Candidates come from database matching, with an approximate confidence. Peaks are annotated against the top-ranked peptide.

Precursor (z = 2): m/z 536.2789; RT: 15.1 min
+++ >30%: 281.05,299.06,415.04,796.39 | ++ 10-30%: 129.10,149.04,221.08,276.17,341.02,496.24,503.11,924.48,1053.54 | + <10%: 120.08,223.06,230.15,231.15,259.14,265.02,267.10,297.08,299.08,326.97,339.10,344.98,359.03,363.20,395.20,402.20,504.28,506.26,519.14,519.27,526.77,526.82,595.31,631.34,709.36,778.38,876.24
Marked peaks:
  267.10 y(2)+ +TM(ox)
  395.20 y(3)+ +K
  496.24 y(4)+ +T
  595.31 y(5)+ +V
  709.36 y(6)+ +N
  796.39 y(7)+ +S
  924.48 y(8)+ +K
  276.17 b(2)+ +FK
  363.20 b(3)+ +S
  778.38 y(7)-H2O+
  259.14 b(2)-NH3+
  504.28 precursor-CH4SO++
  402.20 SNVT internal
  120.08 imm. F
Best candidate: FKSNVTKTM(ox)
How sure: 99%
PTMs: oxidation on M9; Formula: C46H78N12O15S; Share of listed intensity explained: 26%; Protein's organism: Homo sapiens; Measured neutral mass: 1070.543 Da

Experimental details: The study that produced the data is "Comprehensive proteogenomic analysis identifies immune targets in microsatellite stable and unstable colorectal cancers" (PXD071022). This one is from Homo sapiens. Experimental condition: material: primary tumor tissue (colon); clinical group: colorectal adenocarcinoma; extract: HLA class I peptides (W6/32 immunoprecipitation). No enzymatic digestion preceded the measurement of these peptides. Acquired on Orbitrap Ascend.